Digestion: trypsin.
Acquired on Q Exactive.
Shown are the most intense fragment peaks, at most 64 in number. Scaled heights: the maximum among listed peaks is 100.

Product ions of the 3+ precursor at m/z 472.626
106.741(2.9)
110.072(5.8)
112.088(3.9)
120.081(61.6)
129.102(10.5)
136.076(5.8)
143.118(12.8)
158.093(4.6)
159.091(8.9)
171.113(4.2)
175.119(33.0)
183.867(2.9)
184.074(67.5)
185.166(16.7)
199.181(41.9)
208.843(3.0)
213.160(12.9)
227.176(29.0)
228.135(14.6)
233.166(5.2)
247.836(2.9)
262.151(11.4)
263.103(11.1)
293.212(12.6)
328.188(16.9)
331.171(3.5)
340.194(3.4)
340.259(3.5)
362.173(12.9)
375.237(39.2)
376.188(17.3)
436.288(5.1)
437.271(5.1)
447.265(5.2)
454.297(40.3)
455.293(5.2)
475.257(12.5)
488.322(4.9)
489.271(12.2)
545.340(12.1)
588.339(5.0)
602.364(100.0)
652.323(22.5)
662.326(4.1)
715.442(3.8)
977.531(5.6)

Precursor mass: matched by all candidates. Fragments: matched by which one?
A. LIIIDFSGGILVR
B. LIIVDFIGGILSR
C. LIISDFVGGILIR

Choose B, LIIVDFIGGILSR. The matched b and y ions number 4 for A, 11 for B and 3 for C.

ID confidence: 99%
Peak annotations:
112.088 imm(R-NH3)
120.081 imm(F)
143.118 internal-IG-CO
158.093 y1-NH3
171.113 internal-IG
175.119 y1
185.166 internal-IV-CO
199.181 a2
213.160 internal-IV
227.176 b2
228.135 internal-IGG
262.151 y2
263.103 internal-DF
328.188 internal-IVD
340.259 b3
362.173 internal-VDF
375.237 y3
376.188 internal-DFI
475.257 internal-IVDF
488.322 y4
489.271 y9++
545.340 y5
602.364 y6
715.442 y7
977.531 y9